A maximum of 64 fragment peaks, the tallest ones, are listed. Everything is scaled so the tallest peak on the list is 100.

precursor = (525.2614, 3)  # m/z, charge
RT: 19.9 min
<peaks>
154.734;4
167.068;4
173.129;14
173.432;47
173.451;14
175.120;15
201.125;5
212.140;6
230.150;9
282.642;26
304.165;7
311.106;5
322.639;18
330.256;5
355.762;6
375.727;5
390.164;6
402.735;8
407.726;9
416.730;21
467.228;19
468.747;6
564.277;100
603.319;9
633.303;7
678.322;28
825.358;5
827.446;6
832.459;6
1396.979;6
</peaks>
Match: TKKLDYM[+15.9949]NPYER (99%)
Modified residues: oxidation on M7
Elemental formula: C69H108N18O22S
Theoretical neutral mass: 1572.7606 Da
Explained intensity: 56%
Bonds covered: 7 of 11
Precursor neutral mass: 1572.762 Da
Residues whose order the peaks leave open: T1-K2, K3-Y6
Annotated peaks: y1 175.120, b2-H2O 212.140, b2 230.150, y4^2 282.642, y2 304.165, int YM[+15.9949] 311.106, a3 330.256, int PYE 390.164, y3 467.228, y4 564.277, y5 678.322, y6 825.358, b7-CH4SO 832.459

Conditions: The specimen is from Clostridioides difficile 630. RNA-binding proteins of Clostridium difficile strain 630 were captured from cell lysate with biotinylated bait RNAs on streptavidin beads and identified by mass spectrometry. The sample: strain: 630; material: cell lysate; extract: RNA-bait pull-down eluate (streptavidin beads). Enzyme used for proteolysis: trypsin. MS2 spectra: HCD, acquired on Orbitrap Fusion.